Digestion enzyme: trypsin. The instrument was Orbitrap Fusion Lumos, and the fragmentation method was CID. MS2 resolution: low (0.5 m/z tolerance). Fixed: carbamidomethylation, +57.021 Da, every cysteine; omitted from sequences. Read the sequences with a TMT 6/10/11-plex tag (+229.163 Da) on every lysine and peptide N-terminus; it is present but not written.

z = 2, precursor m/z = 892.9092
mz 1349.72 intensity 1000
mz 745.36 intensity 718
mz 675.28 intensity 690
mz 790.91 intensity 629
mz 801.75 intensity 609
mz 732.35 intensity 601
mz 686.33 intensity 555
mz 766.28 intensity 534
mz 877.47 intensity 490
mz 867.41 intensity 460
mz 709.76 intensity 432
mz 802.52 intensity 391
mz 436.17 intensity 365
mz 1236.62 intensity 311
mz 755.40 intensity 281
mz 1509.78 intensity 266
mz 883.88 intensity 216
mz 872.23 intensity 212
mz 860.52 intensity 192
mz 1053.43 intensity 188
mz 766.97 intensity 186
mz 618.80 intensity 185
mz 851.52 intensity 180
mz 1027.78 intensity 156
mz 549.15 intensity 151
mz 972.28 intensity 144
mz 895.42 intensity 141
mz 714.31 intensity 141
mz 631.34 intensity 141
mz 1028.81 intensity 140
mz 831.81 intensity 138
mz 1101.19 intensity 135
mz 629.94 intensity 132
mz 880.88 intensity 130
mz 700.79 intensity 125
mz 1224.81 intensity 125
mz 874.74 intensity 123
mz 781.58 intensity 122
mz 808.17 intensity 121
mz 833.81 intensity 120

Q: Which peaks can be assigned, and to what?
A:
436.17: y3
549.15: y4
1053.43: y8
631.34: b3
732.35: b4
895.42: b5
1236.62: b8
1349.72: b9
1509.78: b10
714.31: b4-H2O
877.47: b5-H2O
883.88: parent-H2O++

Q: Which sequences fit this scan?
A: ICQTYPDEICAW
Confidence: 99%

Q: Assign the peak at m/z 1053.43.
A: The m/z 1053.43 peak is y8, meaning the last 8 residues (YPDEICAW), charge 1+.

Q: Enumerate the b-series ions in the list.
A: b3, b4, b5, b8, b9 and b10.

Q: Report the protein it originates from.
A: Urinary protein 1 (P81827), residues 42 to 53; the same sequence is also encoded elsewhere (other genes: 3).